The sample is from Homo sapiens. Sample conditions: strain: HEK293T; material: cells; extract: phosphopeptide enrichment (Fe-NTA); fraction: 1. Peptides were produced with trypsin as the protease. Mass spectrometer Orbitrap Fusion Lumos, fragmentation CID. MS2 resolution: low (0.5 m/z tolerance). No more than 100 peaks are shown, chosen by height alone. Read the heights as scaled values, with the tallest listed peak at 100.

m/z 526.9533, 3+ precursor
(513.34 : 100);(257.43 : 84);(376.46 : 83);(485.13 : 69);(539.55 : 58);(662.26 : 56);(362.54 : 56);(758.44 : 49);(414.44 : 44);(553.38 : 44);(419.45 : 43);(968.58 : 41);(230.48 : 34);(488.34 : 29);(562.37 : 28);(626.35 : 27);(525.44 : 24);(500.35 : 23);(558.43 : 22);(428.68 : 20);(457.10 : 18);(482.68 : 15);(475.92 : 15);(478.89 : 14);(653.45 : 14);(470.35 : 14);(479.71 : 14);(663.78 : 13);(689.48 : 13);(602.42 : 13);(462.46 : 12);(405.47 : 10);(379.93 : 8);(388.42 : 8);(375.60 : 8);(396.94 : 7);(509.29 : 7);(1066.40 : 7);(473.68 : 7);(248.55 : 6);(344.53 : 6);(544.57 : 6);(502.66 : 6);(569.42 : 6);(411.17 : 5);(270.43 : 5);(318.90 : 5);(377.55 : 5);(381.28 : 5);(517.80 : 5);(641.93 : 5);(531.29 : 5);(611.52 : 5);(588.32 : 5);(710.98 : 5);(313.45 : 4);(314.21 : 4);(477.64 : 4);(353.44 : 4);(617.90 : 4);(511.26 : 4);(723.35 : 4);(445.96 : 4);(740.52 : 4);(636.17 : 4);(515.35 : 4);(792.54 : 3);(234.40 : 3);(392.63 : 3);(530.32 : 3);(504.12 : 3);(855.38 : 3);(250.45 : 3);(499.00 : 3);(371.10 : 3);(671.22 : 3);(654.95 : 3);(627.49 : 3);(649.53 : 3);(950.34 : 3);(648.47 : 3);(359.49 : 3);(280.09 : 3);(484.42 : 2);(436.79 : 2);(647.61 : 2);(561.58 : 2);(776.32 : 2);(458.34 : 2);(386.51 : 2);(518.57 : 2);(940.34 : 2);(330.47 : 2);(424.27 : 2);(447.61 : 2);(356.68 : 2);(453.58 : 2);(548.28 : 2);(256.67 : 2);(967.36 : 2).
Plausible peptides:
#1 [TMT6plex]-NLTMS[Phospho]PLHK[TMT6plex] (confidence 99%)
Mass error: -1.6 ppm | Matched intensity: 50% | Backbone bonds with an ion: 7 of 8 | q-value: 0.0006 | Protein's organism: Homo sapiens | Measured neutral mass: 1577.838 Da
Ions assigned: 513.34 y(2), 257.43 y(2)(2+), 376.46 y(1), 485.13 b(7)-98(2+), 362.54 y(4)(2+), 758.44 b(5)-98, 553.38 b(8)-98(2+), 968.58 b(7)-98, 626.35 y(3), 558.43 b(3), 428.68 b(5)(2+) or b(6)-98(2+), 457.10 b(2), 689.48 b(4), 602.42 b(8)(2+), 462.46 y(6)-98(2+), 379.93 b(5)-98(2+), 1066.40 b(7), 377.55 y(1) isotope, 723.35 y(4), 792.54 y(5)-98, 530.32 a(3), 855.38 b(6)-98, 627.49 y(3) isotope